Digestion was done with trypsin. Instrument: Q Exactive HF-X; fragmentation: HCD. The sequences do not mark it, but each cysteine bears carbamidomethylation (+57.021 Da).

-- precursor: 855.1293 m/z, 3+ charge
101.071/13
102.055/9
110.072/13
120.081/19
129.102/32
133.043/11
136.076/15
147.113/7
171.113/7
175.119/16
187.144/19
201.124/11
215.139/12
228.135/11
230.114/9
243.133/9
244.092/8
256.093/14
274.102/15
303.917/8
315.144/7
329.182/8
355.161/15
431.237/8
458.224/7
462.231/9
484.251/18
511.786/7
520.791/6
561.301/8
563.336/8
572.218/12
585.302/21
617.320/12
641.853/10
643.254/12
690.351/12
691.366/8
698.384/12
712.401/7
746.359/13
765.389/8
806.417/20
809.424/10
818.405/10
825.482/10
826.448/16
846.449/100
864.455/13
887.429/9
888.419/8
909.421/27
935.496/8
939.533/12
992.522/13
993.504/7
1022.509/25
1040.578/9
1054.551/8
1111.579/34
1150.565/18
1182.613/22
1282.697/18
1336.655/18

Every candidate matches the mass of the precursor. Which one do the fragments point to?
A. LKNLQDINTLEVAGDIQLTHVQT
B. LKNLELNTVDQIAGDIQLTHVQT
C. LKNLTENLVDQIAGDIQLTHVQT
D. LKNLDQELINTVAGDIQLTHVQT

Candidate A, LKNLQDINTLEVAGDIQLTHVQT.

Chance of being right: 99%
Marked peaks: 101.071 imm. Q; 102.055 y1-H2O; 110.072 imm. H; 228.135 VAG internal; 230.114 y2-H2O; 244.092 AGD internal; 329.182 y3-H2O; 458.224 NTLE internal; 484.251 y4; 511.786 b9-H2O²⁺; 520.791 b9²⁺; 585.302 y5; 641.853 b11²⁺; 698.384 y6; 712.401 b6; 809.424 y7-NH3; 825.482 b7; 826.448 y7; 939.533 b8; 1040.578 b9; 1054.551 y9; 1111.579 y10; 1182.613 y11; 1282.697 b11
Further peaks fit a co-eluting peptide: DGTVWQLYEWQQR/2 at m/z 854.91, with 175.119 y1; 274.102 b3; 431.237 y3; 617.320 y4; 746.359 y5; 909.421 y6; 1022.509 y7; 1150.565 y8